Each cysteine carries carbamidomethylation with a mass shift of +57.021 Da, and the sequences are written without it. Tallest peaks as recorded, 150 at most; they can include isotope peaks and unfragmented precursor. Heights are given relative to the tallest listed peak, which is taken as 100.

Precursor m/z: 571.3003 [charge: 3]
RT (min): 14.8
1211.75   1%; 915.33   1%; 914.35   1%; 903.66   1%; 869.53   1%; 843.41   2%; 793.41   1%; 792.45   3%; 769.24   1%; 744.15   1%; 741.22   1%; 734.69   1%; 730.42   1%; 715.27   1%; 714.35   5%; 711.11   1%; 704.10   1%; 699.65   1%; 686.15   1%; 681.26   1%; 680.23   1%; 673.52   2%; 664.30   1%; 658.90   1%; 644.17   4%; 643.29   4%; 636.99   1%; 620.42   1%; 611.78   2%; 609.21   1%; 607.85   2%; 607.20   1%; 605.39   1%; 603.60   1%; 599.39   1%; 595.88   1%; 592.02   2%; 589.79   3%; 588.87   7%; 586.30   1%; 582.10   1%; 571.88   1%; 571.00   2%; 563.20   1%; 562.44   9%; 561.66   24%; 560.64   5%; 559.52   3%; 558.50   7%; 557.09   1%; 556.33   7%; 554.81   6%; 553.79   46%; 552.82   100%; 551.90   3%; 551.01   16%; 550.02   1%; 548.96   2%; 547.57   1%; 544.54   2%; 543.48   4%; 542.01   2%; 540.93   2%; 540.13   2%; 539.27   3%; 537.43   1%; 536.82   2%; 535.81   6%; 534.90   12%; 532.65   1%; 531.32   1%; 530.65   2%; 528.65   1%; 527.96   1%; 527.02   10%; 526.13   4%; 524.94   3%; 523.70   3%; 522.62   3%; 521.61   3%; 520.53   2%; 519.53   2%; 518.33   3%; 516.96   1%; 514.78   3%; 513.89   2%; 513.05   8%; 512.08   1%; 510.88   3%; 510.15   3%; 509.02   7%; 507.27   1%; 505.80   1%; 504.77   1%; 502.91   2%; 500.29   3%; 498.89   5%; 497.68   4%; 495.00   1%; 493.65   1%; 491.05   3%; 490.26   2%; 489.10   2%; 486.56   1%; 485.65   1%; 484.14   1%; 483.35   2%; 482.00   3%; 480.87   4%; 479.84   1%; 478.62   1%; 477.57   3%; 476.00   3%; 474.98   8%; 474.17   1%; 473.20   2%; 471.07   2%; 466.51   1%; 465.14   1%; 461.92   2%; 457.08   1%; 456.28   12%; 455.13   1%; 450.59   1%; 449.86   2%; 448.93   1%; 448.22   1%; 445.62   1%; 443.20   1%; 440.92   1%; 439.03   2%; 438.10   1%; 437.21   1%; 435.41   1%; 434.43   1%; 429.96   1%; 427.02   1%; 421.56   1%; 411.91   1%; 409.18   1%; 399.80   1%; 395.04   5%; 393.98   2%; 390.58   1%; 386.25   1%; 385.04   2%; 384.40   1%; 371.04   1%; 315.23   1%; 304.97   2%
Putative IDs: {"KDEKPVTAEAGAEAPAK": 0.90}
Mods: none
Elemental formula: C73H122N20O27
Theoretical neutral mass: 1710.8788 Da
Mass error: +0.1 ppm
Bonds covered: 3 of 16
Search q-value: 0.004
Source protein: Histone H2B (CHLRE_06g276550v5, A8JIN6)
Species: Chlamydomonas reinhardtii
Precursor neutral mass: 1710.879 Da
Residues the ladder does not order: D2-E9, G11-K17
Peak annotations:
643.29,y7
714.35,y8
715.27,y8 13C
792.45,y16++

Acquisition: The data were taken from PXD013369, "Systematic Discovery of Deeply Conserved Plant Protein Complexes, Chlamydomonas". Sample species: Chlamydomonas reinhardtii. Conditions of this sample: run type: fraction series; material: whole cells; fraction: 50. Proteins were digested with trypsin. Fragmentation | CID. Low-resolution MS/MS; allow 0.5 m/z on fragment masses.